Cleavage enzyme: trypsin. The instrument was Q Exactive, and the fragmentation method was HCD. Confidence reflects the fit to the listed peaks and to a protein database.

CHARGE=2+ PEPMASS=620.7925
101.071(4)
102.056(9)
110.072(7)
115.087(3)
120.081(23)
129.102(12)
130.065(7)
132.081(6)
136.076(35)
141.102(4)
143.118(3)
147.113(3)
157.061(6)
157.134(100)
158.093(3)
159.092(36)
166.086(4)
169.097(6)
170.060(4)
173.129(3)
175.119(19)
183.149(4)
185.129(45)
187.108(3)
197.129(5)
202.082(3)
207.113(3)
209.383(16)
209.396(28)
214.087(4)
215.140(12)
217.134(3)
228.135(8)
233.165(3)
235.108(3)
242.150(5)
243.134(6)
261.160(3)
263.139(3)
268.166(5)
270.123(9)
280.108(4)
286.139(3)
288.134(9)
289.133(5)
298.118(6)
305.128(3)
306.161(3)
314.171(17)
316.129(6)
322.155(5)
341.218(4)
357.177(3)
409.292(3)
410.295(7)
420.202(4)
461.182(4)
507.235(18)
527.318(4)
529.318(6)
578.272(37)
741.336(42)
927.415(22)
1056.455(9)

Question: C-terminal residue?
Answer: R, that is, arginine.

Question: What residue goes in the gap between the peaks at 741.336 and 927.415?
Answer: A residue mass of 186.079, that of tryptophan (W), matches the observed gap of 186.079.

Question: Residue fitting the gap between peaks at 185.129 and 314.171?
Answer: The step is 129.042; glutamate (E) has residue mass 129.043 and matches it.

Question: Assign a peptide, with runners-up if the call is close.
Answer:
- ALEWYASNMR (0.99)

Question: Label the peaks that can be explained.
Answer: 175.119 (y1), 306.161 (y2), 420.202 (y3), 507.235 (y4), 578.272 (y5), 741.336 (y6), 927.415 (y7), 1056.455 (y8), 185.129 (b2), 314.171 (b3), 158.093 (y1-NH3), 289.133 (y2-NH3), 157.134 (a2), 202.082 (internal SN), 207.113 (internal YA-CO), 215.140 (internal LE-CO), 235.108 (internal YA), 243.134 (internal LE), 288.134 (internal EW-CO), 298.118 (internal EW-H2O), 316.129 (internal EW), 102.056 (Imm-E), 136.076 (Imm-Y), 159.092 (Imm-W)

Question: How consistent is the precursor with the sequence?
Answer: The calculated value is m/z 620.7926, and the resulting error is -0.2 ppm.

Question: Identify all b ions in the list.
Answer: b2 and b3.